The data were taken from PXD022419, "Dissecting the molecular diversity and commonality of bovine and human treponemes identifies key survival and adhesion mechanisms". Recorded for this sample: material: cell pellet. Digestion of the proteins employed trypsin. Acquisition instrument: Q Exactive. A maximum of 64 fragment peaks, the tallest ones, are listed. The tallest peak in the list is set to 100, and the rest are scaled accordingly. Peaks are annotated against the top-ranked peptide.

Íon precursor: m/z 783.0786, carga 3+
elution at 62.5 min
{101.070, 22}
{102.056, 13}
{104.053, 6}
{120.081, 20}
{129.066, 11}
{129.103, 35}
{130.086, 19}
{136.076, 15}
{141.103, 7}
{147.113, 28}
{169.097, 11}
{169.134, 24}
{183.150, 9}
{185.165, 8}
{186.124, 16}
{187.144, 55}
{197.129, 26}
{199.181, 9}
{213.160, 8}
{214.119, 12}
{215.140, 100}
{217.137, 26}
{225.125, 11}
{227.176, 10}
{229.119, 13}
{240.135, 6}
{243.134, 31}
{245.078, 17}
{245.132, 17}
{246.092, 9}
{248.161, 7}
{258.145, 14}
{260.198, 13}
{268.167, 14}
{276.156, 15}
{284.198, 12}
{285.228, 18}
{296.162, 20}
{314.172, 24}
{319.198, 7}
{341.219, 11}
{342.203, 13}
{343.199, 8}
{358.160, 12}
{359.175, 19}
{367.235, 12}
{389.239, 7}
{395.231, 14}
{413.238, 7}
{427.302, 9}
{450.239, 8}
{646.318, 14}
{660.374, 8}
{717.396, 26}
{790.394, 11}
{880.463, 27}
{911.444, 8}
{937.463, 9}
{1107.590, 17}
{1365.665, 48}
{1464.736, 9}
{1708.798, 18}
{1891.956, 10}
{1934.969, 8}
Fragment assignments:
y1 147.113
y2 276.156
y3 389.239
y7 790.394
y8 937.463
y13 1365.665
y14 1464.736
y16 1708.798
y17++ 911.444
y18 1934.969
b2 243.134
b3 314.172
b4 413.238
y1-H2O 129.103
y1-NH3 130.086
y2-H2O 258.145
y12-NH3++ 646.318
b2-H2O 225.125
b3-H2O 296.162
b4-H2O 395.231
a1 102.056
a2 215.140
internal GA-CO 101.070
internal GA 129.066
internal VL-CO 185.165
internal LL-CO 199.181
internal VL 213.160
internal VGG 214.119
internal LL 227.176
internal LD 229.119
internal DE 245.078
internal IAV 284.198
internal LLD 342.203
internal LDE 358.160
imm(F) 120.081
Peptide: EIAVLLDEVGGADKFNTGEIEK (almost certain, 99%)
Molecular formula: C103H167N25O37; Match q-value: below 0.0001; Source protein: Cytoplasmic filament protein A (cfpA, Q9RR47); Protein positions: 121-142; Observed mass: 2346.214 Da